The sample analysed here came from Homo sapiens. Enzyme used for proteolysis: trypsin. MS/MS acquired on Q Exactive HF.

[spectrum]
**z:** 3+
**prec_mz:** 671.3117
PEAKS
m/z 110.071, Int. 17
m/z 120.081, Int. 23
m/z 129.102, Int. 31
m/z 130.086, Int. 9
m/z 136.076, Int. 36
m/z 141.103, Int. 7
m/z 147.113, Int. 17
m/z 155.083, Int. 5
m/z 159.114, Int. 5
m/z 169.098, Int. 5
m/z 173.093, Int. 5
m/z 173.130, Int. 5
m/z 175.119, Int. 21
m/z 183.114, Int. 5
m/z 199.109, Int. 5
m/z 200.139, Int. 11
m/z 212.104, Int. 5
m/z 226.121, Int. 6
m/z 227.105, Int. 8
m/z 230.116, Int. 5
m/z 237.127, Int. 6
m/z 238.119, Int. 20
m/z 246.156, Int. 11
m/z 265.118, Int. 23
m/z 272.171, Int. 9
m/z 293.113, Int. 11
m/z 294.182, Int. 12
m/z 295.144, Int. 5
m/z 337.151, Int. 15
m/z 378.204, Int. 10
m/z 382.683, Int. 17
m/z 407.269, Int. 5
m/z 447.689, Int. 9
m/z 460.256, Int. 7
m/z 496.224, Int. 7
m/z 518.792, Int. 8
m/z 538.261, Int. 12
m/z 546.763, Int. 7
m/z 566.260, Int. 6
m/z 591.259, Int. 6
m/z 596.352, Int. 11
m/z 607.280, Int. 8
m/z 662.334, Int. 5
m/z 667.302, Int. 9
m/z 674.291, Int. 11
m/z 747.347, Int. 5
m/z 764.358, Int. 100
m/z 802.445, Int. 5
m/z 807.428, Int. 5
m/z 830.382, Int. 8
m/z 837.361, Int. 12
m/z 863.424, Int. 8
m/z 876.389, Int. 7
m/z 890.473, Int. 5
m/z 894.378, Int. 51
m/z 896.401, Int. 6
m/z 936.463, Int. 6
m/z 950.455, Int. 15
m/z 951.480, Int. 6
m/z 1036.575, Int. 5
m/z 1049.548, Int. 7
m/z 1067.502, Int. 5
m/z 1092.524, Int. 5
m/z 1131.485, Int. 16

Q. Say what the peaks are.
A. 175.119 y1 | 246.156 y2 | 538.261 y4 | 667.302 y5 | 764.358 y6 | 382.683 y6++ | 863.424 y7 | 950.455 y8 | 674.291 b6 | 837.361 b7 | 894.378 b8 | 447.689 b8++ | 496.224 b9++ | 830.382 b8-CH4SO | 1131.485 b11-H2O | 141.103 internal PA-CO | 155.083 internal GP | 169.098 internal PA | 265.118 internal EY-CO | 293.113 internal EY | 136.076 imm Y

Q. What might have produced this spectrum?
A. RPM[+15.9949]SGEYGPASVPEYEAR
How sure: 99%

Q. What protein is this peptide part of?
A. Soluble lamin-associated protein of 75 kDa (FAM169A, Q9Y6X4), residues 275 to 292.